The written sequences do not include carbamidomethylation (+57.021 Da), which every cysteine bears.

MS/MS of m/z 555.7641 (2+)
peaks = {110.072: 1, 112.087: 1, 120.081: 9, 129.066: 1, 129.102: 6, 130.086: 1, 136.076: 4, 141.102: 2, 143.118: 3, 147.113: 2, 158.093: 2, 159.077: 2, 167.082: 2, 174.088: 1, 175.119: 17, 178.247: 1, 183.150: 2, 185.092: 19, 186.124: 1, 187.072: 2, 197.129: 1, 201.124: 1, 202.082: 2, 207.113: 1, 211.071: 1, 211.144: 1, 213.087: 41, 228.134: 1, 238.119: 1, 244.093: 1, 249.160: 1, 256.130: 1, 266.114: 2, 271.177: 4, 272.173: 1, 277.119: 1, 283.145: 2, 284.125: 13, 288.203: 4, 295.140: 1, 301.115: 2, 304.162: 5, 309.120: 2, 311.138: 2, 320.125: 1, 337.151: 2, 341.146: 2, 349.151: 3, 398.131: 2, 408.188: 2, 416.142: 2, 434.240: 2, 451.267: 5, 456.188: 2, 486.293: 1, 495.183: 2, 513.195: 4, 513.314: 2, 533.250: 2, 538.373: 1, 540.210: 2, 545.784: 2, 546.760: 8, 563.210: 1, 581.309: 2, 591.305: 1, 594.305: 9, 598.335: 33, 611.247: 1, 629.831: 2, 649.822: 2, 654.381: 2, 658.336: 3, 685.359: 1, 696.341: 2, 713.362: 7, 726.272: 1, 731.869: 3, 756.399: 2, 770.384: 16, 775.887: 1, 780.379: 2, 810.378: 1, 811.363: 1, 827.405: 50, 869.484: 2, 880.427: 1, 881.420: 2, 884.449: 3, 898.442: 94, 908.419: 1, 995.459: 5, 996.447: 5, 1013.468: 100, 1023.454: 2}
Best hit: PDAGGDFYLR, very high
Modifications: none
Molecular formula: C50H71N13O16
Error: -0.5 ppm
Cleavages seen: 9 of 9
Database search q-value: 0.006
Source protein: Forkhead box protein K2 (FOXK2, Q01167)
Protein positions: 105-114
Fragment annotation: [(175.119, "y1 +R"), (288.203, "y2 +L"), (451.267, "y3 +Y"), (598.335, "y4 +F"), (713.362, "y5 +D"), (770.384, "y6 +G"), (827.405, "y7 +G"), (898.442, "y8 +A"), (1013.468, "y9 +D"), (213.087, "b2 +PD"), (284.125, "b3 +A"), (341.146, "b4 +G"), (513.195, "b6 +GD"), (158.093, "y1-NH3"), (271.177, "y2-NH3"), (434.240, "y3-NH3"), (581.309, "y4-NH3"), (696.341, "y5-NH3"), (810.378, "y7-NH3"), (880.427, "y8-H2O"), (881.420, "y8-NH3"), (995.459, "y9-H2O"), (996.447, "y9-NH3"), (266.114, "b3-H2O"), (495.183, "b6-H2O"), (185.092, "a2"), (256.130, "a3"), (546.760, "p-H2O++"), (129.066, "internal AG"), (159.077, "internal DA-CO"), (187.072, "internal DA"), (244.093, "internal DAG"), (283.145, "internal FY-CO"), (301.115, "internal DAGG"), (311.138, "internal FY"), (320.125, "internal GDF"), (112.087, "R-NH3 immonium"), (120.081, "F immonium"), (136.076, "Y immonium")]

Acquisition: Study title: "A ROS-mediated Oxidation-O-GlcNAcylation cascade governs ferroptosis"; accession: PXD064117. The analysed material came from Homo sapiens. Conditions of this sample: material: immunoprecipitated FOXK2 protein; extract: FOXK2 immunoprecipitation, S-Trap digest. The proteins had been digested by trypsin. Spectra were acquired by HCD fragmentation; the instrument was Orbitrap Fusion Lumos.